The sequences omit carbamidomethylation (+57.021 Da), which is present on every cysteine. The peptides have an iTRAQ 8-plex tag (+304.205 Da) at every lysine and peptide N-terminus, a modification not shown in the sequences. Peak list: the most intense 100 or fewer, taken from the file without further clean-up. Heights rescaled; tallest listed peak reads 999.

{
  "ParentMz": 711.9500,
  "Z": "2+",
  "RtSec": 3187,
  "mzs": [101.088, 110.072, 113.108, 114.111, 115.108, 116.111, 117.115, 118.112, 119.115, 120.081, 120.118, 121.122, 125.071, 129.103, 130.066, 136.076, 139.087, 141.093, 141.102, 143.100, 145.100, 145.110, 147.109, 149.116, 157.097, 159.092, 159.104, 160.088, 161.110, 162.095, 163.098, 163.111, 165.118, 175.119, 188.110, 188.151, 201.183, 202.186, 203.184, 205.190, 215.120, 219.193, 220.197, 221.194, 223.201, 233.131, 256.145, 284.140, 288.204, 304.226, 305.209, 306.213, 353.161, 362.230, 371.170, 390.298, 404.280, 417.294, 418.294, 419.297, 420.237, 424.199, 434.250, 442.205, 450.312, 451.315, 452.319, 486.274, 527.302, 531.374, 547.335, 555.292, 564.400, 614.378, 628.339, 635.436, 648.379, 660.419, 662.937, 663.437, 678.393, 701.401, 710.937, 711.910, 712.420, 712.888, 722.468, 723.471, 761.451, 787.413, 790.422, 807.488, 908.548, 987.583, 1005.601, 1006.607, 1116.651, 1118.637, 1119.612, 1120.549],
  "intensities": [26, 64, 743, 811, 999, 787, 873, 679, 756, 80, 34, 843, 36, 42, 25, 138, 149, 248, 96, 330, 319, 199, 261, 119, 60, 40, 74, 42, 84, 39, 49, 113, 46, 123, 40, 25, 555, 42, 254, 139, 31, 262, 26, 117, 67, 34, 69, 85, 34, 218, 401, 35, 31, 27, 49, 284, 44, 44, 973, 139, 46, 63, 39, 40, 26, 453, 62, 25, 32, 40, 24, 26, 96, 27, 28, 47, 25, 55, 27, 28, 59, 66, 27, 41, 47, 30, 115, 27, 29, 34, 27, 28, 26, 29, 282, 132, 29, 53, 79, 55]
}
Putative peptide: IPWSALK
Certainty: 0.99
Monoisotopic mass: 1421.8856 Da
Precursor error: -0.1 ppm
Explained intensity: 62%
Bond coverage: 6 of 6
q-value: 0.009
Neutral mass: 1421.885 Da
Explained peaks: 115.108: reporter; 418.294: b1; 117.115: reporter; 121.122: reporter; 114.111: reporter; 116.111: reporter; 119.115: reporter; 113.108: reporter; 118.112: reporter; 451.315: y1; 305.209: tag ion; 390.298: a1; 1005.601: y6; 419.297: b1 isotope; 1006.607: y6 isotope; 722.468: y4; 564.400: y2; 452.319: y1 isotope; 371.170: PWS internal; 635.436: y3; 159.092: imm. W; 442.205: PWSA internal; 306.213: tag ion isotope; 120.118: reporter; 353.161: PWS-H2O internal; 987.583: y6-H2O; 723.471: y4 isotope; 908.548: y5; 555.292: PWSAL internal

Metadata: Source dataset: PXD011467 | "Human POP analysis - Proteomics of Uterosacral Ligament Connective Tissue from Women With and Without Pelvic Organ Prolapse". Organism(s): Homo sapiens. Recorded for this sample: material: uterosacral ligament connective tissue. The sample was digested using trypsin. Instrument used: Q Exactive.